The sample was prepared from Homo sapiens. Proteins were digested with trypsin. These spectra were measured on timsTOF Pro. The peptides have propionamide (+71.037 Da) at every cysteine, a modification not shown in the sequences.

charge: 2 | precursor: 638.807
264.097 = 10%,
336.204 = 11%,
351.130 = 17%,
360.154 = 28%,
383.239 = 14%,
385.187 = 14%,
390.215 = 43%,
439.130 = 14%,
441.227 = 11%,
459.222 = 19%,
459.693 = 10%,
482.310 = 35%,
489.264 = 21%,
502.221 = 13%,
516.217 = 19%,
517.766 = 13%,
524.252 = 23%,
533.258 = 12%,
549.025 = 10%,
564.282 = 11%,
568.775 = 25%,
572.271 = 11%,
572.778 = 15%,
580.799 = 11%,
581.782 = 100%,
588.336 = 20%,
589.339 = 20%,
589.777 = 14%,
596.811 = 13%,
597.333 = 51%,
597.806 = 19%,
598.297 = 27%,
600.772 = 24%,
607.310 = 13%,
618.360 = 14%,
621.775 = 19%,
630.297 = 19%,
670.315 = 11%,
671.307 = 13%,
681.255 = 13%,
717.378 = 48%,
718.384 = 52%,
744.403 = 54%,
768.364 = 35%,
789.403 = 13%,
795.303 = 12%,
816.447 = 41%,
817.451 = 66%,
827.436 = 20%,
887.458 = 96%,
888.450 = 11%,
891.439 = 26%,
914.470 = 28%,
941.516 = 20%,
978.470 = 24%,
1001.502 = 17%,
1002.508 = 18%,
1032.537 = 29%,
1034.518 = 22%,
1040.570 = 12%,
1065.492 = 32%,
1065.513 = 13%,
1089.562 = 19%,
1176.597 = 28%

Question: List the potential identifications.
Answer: NPSSM(ox)FDVHVK (confident)

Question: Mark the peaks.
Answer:
- y10^2, 581.782
- y6, 744.403
- y5, 597.333
- y4, 482.310
- y8-CH4SO, 914.470
- y7, 891.439
- y8, 978.470
- y9-H2O^2, 524.252
- y7-CH4SO, 827.436
- prec-NH3^2, 630.297
- b9^2, 516.217
- y9-CH4SO iso1, 1002.508
- y9-CH4SO, 1001.502
- y10-H2O^2, 572.778
- y3, 383.239
- int. PSSM(ox)FD, 681.255
- y9, 1065.513
- y9^2, 533.258
- b7, 795.303
- int. VHV, 336.204

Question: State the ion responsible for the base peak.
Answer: m/z 581.782 = y10^2; the last 10 residues (PSSMFDVHVK), charge 2+.

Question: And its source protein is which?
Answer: Glycogen phosphorylase, brain form (PYGB, P11216), residues 559 to 569.

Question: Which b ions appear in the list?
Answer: b7 and b9.